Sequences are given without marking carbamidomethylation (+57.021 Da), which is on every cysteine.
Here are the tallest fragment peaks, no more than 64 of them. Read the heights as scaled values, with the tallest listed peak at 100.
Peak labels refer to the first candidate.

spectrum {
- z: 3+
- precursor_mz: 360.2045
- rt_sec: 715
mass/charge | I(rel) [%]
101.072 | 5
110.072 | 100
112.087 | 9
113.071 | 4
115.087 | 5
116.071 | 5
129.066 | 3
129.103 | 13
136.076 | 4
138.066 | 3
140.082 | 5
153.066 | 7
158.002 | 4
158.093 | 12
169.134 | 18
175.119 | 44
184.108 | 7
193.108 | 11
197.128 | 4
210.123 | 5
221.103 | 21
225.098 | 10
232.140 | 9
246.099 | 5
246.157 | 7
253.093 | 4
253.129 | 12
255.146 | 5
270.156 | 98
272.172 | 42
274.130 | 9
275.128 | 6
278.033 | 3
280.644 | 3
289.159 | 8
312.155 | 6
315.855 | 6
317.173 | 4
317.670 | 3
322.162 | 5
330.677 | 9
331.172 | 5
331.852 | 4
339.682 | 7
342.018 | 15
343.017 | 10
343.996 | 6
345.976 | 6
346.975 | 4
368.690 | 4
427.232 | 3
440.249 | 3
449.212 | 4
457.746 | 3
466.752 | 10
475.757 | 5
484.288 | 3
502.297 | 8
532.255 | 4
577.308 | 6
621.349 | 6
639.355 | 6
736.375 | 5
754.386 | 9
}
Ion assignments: nothing assigned
Sequences that fit: no confident match
Precursor neutral mass: 1077.592 Da

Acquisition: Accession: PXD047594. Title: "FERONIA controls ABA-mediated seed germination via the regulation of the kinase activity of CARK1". The origin of the sample is Arabidopsis thaliana. Experimental condition: material: immunoprecipitated protein; extract: immunoprecipitation, tryptic digest. Proteins were cut into peptides with trypsin. MS/MS on Q Exactive HF, fragmentation by HCD.